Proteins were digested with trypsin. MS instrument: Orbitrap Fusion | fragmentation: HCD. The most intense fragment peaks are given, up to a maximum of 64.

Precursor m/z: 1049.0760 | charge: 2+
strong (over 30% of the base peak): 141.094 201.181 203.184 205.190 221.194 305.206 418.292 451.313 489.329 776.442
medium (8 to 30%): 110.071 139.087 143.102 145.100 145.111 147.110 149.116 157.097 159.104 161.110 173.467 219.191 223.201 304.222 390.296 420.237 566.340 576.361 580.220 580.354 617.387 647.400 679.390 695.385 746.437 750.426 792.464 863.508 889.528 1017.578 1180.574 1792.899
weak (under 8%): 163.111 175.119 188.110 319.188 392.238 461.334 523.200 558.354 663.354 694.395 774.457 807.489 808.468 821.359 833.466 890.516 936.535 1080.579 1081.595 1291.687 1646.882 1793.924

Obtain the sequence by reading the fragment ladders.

Precursor m/z 1049.0760 at 2+ works out to 2096.137 Da neutral mass.

The y series goes from the C-terminus, and its starting value is water plus a proton (19.018):
y1 451.313: +432.295 = K(+304.21)
y2 566.340: +115.027 = D
y3 694.395: +128.055 = Q
y4 807.489: +113.094 = L/I
y5 936.535: +129.046 = E
y7 1080.579: +144.044 = a gap, perhaps G + S
From the end of the y ladder to the whole peptide (MH+): 1016.57 = an unread stretch

b ladder (N-terminus first), start = proton (1.007):
b1 418.292: +417.285 = L/I with the terminal +304.21
b2 489.329: +71.037 = A
b3 576.361: +87.032 = S
b4 647.400: +71.039 = A
b5 776.442: +129.042 = E
b6 889.528: +113.086 = L/I
b7 1017.578: +128.050 = Q

So far the sequence reads [iTRAQ8plex]-LASAELQ[gap 144.044]ELQDK[iTRAQ8plex], with masses in place of the unread parts. Read L as L or I.

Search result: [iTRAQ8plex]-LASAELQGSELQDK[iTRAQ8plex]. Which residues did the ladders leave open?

Gap 144.044 -> GS (144.053)
Calculated mass 2096.157 Da; observed 2096.137 Da.

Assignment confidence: 99%
Identified fragments:
y1 451.313
y2 566.340
y3 694.395
y4 807.489
y5 936.535
y7 1080.579
b1 418.292
b2 489.329
b3 576.361
b4 647.400
b5 776.442
b6 889.528
b7 1017.578
b3-H2O 558.354
a1 390.296
a2 461.334